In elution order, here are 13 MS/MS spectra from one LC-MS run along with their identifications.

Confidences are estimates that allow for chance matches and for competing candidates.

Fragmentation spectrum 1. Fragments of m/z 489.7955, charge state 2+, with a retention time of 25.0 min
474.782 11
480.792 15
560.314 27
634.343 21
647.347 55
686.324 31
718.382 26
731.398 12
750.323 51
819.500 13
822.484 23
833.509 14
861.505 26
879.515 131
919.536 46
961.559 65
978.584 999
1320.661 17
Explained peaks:
precursor-18^2+	480.792
b6-17	634.343
b7-17	731.398
y8	822.484
a8	833.509
b8	861.505
precursor	978.584
Suggested sequence: RPRGPSPLV
Estimated confidence: 90%
Runners-up: n/a

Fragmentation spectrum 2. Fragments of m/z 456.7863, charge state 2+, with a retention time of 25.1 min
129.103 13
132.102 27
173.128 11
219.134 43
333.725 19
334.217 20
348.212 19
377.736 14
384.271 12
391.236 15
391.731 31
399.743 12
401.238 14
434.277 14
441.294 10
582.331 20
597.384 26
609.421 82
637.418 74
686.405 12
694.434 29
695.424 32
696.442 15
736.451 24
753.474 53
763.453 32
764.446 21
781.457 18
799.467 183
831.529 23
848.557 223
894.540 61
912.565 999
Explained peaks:
y1	132.102
y2	219.134
b3	384.271
b8^2+	391.236
b4	441.294
a6	609.421
b6	637.418
b7	694.434
b8-18	763.453
b8-17	764.446
precursor	912.565
Suggested sequence: RVKGPVGSL
Estimated confidence: 90%
Runners-up: n/a

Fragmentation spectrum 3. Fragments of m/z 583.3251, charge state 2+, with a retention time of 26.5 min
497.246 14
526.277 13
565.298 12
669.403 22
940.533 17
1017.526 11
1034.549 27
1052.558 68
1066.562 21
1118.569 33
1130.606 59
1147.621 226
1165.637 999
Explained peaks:
b4	497.246
y7	669.403
y9	940.533
b10-17	1017.526
b10	1034.549
precursor	1165.637
Suggested sequence: QPRDGGPRVAL
Estimated confidence: 90%
Runners-up: n/a

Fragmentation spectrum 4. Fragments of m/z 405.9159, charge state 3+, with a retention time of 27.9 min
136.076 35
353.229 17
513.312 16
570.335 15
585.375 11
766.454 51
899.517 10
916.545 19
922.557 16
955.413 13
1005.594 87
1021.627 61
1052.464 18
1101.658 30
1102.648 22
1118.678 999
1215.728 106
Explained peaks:
int. PVR	353.229
y5	513.312
y6	570.335
y8	766.454
y9	922.557
y10	1021.627
y11-17	1101.658
y11	1118.678
precursor	1215.728
Suggested sequence: PPVRPVGPGRAL
Estimated confidence: 99%
Runners-up: n/a

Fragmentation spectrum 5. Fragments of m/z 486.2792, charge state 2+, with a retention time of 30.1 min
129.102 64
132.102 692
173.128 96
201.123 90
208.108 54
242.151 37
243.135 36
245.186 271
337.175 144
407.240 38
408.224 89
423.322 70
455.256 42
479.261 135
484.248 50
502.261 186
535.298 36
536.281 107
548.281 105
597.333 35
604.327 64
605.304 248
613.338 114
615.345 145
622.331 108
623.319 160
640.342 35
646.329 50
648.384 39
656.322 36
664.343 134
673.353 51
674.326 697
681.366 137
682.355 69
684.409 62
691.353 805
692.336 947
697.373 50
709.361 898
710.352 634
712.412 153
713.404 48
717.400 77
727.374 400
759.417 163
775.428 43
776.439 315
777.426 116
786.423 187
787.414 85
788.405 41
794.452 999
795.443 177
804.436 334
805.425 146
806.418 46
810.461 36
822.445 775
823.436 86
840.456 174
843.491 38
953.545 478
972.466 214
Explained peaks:
y1	132.102
b2-18	208.108
y2	245.186
b4-18	407.240
b4-17	408.224
b5-17	479.261
b6-18	535.298
b6-17	536.281
b7-18	622.331
b7-17	623.319
b7	640.342
b8-18	709.361
b8-17	710.352
b8	727.374
b9-18	822.445
b9-17	823.436
b9	840.456
y9	843.491
Suggested sequence: QPKAAGSSLL
Estimated confidence: 90%
Runners-up: n/a

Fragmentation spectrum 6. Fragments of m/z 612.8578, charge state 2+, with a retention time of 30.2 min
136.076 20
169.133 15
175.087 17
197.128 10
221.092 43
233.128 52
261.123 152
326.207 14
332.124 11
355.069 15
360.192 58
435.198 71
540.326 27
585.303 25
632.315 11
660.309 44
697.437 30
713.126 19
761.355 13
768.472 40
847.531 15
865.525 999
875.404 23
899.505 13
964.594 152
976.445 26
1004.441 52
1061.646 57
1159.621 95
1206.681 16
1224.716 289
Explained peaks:
Y immonium	136.076
int. PV-28	169.133
int. PV	197.128
a2	233.128
b2	261.123
y3	326.207
b3	360.192
int. PASKR	540.326
y6	697.437
y7	768.472
y8	865.525
b8	899.505
y9	964.594
y10	1061.646
precursor	1224.716
Suggested sequence: YPVPASKRPPL
Estimated confidence: 99%
Runners-up: n/a

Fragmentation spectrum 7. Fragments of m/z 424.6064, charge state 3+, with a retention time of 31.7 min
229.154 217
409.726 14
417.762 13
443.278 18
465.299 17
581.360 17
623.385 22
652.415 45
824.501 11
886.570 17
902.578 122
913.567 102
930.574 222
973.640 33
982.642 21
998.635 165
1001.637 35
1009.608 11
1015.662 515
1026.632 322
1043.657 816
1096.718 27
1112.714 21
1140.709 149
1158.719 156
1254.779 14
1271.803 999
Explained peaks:
y2	229.154
b5	623.385
a8	902.578
b8	930.574
a9	1015.662
b9-17	1026.632
b9	1043.657
a10	1112.714
b10	1140.709
precursor	1271.803
Suggested sequence: GPRRRPPLLPL
Estimated confidence: 90%
Runners-up: n/a

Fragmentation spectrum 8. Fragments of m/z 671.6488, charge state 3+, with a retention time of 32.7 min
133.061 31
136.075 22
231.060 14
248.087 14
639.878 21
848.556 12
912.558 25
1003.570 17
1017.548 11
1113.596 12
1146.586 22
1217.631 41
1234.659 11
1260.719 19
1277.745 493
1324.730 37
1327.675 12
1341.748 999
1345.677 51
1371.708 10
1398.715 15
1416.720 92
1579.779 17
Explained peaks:
y1	133.061
Y immonium	136.075
y2-17	231.060
y2	248.087
b9	1017.548
b10	1146.586
b11	1217.631
b12-18	1327.675
b12	1345.677
b13-18	1398.715
b13	1416.720
b14	1579.779
Suggested sequence: ASKRAVEFQEAQAYADDN
Estimated confidence: 90%
Runners-up: n/a

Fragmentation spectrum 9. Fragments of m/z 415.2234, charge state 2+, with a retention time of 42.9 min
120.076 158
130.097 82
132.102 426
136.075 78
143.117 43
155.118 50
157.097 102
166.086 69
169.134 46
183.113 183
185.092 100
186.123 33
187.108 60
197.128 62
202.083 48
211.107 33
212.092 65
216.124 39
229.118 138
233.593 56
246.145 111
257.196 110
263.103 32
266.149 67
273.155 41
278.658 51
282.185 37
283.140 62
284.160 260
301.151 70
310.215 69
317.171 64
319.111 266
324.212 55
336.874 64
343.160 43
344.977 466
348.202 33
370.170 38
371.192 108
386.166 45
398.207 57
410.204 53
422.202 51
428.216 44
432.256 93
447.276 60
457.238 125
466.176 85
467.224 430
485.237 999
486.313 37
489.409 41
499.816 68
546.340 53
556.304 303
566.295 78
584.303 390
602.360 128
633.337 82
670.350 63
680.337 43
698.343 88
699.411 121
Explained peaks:
y1	132.102
a2	157.097
int. PV-28	169.134
b2	185.092
int. VS	187.108
int. PV	197.128
int. SGG	202.083
y2-17	229.118
y2	246.145
b3-18	266.149
b3	284.160
int. VSGG	301.151
b4	371.192
b5-18	410.204
b5	428.216
a6	457.238
b6-18	467.224
b6	485.237
b7-18	566.295
b7	584.303
a8	670.350
b8-18	680.337
b8	698.343
Suggested sequence: SPVSGGVNL
Estimated confidence: 98%
Runners-up: n/a

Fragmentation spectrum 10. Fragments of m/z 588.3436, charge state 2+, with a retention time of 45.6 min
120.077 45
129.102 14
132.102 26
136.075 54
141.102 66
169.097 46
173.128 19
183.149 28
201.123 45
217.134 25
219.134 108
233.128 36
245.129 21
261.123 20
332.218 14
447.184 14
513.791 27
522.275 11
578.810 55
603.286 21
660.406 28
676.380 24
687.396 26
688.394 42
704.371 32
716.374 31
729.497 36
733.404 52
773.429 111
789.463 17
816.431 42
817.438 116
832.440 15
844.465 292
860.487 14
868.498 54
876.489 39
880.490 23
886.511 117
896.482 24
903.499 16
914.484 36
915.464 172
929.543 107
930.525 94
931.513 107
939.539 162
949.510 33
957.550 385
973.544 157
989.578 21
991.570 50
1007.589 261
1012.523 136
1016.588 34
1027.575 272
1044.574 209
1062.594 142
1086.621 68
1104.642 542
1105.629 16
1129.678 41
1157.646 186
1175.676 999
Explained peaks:
y1	132.102
Y immonium	136.075
a2	141.102
b2	169.097
y2-18	201.123
y2	219.134
int. PY-28	233.128
int. PY	261.123
y3	332.218
b4	447.184
b9-18^2+	513.791
b5	603.286
b6	716.374
y6	729.497
int. PYDRLK	773.429
b7	844.465
b8-18	939.539
b8	957.550
y8-18	989.578
y8	1007.589
a9	1016.588
b9	1044.574
y9-18	1086.621
y9	1104.642
precursor	1175.676
Suggested sequence: APYDRLKLSL
Estimated confidence: 99%
Runners-up: n/a

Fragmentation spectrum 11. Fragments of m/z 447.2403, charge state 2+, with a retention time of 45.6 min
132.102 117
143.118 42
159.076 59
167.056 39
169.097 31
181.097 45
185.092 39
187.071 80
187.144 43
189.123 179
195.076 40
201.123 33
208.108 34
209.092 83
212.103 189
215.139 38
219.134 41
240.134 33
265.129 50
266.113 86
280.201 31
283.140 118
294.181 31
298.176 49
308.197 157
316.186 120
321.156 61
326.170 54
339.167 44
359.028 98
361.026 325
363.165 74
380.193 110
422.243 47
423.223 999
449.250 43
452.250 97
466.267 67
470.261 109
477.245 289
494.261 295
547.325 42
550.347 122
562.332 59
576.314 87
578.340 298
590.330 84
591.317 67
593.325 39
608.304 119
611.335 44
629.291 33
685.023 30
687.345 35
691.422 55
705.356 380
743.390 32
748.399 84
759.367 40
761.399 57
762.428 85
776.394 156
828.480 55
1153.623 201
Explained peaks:
y2	189.123
b2-17	195.076
b2	212.103
b3-18	265.129
b3-17	266.113
b3	283.140
int. PPI	308.197
int. PID	326.170
b4-17	363.165
b4	380.193
int. PPID	423.223
a5	449.250
b5	477.245
int. PPIDA	494.261
a6	562.332
b6	590.330
int. PAPPID	591.317
y6-18	593.325
y6	611.335
b7-18	687.345
b7	705.356
a8	748.399
b8-17	759.367
b8	776.394
Suggested sequence: NPAPPIDAV
Estimated confidence: 99%
Runners-up: n/a

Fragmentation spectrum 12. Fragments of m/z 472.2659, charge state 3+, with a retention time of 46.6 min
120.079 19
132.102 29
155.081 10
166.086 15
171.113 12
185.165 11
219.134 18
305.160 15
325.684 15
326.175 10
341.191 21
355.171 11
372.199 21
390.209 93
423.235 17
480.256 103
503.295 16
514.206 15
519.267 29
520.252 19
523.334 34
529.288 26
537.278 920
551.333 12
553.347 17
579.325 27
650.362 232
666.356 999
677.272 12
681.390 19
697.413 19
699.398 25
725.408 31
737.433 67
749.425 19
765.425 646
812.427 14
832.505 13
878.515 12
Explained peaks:
F immonium	120.079
y1	166.086
int. LG	171.113
y2-17	305.160
y6^2+	325.684
b3	341.191
int. GGTR	372.199
y3	423.235
y4	480.256
y5-18	519.267
y5-17	520.252
a5	523.334
y10-17^2+	529.288
y5	537.278
b5	551.333
int. PRPID	579.325
y6	650.362
b6	666.356
a7	737.433
y7	749.425
b7	765.425
b8	878.515
Suggested sequence: SPRPIDVLGGTRF
Estimated confidence: 99%
Runners-up: n/a

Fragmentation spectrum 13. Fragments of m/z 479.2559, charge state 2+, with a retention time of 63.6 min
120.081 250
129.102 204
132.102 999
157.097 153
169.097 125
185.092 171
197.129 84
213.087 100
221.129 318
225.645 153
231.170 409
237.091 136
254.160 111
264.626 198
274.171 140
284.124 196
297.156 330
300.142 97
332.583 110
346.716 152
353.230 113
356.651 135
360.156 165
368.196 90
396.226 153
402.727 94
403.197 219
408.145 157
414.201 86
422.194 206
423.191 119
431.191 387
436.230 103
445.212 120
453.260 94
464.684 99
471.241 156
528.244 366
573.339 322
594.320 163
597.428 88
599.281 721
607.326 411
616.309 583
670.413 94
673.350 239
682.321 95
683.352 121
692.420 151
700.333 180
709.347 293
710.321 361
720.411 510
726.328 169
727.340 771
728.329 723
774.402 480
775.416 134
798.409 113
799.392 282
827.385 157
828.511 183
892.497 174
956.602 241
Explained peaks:
F immonium	120.081
y1	132.102
b2	169.097
y2	231.170
b3	284.124
int. PAQ	297.156
int. PDF	360.156
int. PAQV	396.226
a4	403.197
b4	431.191
b5	528.244
b6	599.281
b7-17	710.321
b7	727.340
Suggested sequence: APDFPAQVL
Estimated confidence: 98%
Runners-up: n/a

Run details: Source organism: Homo sapiens. Sample conditions: strain: C1R.B*07:02; material: B-lymphoblastoid cells; genotype: transfected with HLA-B*07:02; treatment: uninfected; extract: HLA class I peptides immunopurified with W6/32 antibody; fraction: pool 3. The peptides were measured without protease digestion. The instrument used was Q Exactive.